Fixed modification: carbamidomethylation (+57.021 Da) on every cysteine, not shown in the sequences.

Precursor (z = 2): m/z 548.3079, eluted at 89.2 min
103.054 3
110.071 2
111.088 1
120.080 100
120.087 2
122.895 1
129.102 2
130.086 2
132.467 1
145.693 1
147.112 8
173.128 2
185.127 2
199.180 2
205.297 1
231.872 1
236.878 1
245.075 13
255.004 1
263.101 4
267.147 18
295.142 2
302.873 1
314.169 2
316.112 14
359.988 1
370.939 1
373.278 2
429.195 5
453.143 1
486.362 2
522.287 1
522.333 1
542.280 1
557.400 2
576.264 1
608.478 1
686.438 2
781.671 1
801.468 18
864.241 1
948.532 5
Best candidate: FFDEALLIK, confident, 99%
Modifications: none
Elemental formula: C54H82N10O14
Calculated monoisotopic mass: 1094.6012 Da
Mass error: +0.0 ppm
Explained intensity: 86%
Bonds covered: 7 of 8
Protein match: BTB/POZ domain containing protein (Bm8155, A0A0K0JUX9)
Position in protein: 170-178
Taxon: Brugia malayi
Neutral mass: 1094.601 Da
Order not shown by the fragments: none
Peak labels:
103.054 3 unknown
110.071 2 unknown
111.088 1 unknown
120.080 100 immonium F
120.087 2 unknown
122.895 1 unknown
129.102 2 y1-H2O
130.086 2 y1-NH3
132.467 1 unknown
145.693 1 unknown
147.112 8 y1
173.128 2 unknown
185.127 2 int. AL
199.180 2 unknown
205.297 1 unknown
231.872 1 unknown
236.878 1 unknown
245.075 13 int. DE
255.004 1 unknown
263.101 4 int. FD
267.147 18 a2
295.142 2 b2
302.873 1 unknown
314.169 2 int. EAL
316.112 14 int. DEA
359.988 1 unknown
370.939 1 unknown
373.278 2 y3
429.195 5 int. DEAL
453.143 1 unknown
486.362 2 y4
522.287 1 unknown
522.333 1 unknown
542.280 1 unknown
557.400 2 y5
576.264 1 unknown
608.478 1 unknown
686.438 2 y6
781.671 1 unknown
801.468 18 y7
864.241 1 unknown
948.532 5 y8

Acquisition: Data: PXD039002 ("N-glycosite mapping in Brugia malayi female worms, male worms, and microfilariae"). The sample comes from Brugia malayi. Sample details: material: whole worms; time: adult female; treatment: PNGase F deglycosylation in 18O water; extract: total tryptic peptides (no enrichment). Enzymatic digestion was performed using trypsin. Note that the data were acquired on Q Exactive with HCD fragmentation.